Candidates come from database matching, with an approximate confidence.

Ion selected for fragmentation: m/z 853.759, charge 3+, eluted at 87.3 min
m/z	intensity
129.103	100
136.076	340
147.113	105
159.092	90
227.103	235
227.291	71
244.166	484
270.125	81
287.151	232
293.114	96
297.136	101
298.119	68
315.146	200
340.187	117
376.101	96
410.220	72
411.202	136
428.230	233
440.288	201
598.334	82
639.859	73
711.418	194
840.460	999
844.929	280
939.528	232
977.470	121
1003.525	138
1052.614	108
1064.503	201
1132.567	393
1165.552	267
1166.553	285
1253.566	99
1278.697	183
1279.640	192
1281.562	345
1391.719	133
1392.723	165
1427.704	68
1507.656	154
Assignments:
147.113: y1
244.166: y2
440.288: y4
939.528: y9
1052.614: y10
1278.697: y12
639.859: y12++
1427.704: y13
598.334: b6
711.418: b7
840.460: b8
1003.525: b9
1132.567: b10
1281.562: b11
1507.656: b13
129.103: y1-H2O
1253.566: a11
227.103: int(PE)
293.114: int(EY)
340.187: int(PEL)
376.101: int(EC(mmts)P)
136.076: Imm-Y
Sequences that fit:
  RIEAAGIEYEC(mmts)PELVGNTQPVPK (99%)
PTMs: methylthio (MMTS) blocking on C11; Formula: C111H179N29O36S2; Monoisotopic mass: 2558.2509 Da; Residues whose order the peaks leave open: R1-G6, P12-E13, V15-Q19, P20-V21

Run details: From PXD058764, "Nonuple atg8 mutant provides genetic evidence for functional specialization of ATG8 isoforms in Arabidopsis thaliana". Material from Arabidopsis thaliana was analysed. Sample conditions: strain: Col-0; material: seedlings, 7-day-old; extract: streptavidin pull-down of biotinylated proteins, on-bead trypsin digest. Peptides were produced with trypsin as the protease. Instrument = Orbitrap Exploris 480; fragmentation = HCD.